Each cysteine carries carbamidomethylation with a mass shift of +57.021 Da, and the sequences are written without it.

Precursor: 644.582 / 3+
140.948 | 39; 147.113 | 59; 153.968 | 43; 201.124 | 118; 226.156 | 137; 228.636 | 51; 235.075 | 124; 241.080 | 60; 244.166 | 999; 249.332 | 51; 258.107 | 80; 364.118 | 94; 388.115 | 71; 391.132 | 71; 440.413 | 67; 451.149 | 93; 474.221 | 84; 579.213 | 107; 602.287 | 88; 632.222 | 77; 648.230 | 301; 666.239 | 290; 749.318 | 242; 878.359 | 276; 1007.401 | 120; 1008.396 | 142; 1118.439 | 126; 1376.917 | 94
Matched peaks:
147.113	y1 +K
244.166	y2 +P
474.221	y4 +DD
602.287	y5 +Q
749.318	y6 +M[+15.9949]
878.359	y7 +E
1007.401	y8 +E
235.075	b2 +M[+15.9949]S
364.118	b3 +E
451.149	b4 +S
579.213	b5 +Q
666.239	b6 +S
226.156	y2-H2O
1118.439	y9-NH3
648.230	b6-H2O
258.107	QE internal
391.132	M[+15.9949]QD internal
1008.396	y8 iso1
Proposed peptide: M[+15.9949]SESQSMQEEM[+15.9949]QDDPK, 99%
Matched intensity: 84%

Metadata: Experimental condition: organism: Helicobacter pylori. Protease for the digest: trypsin.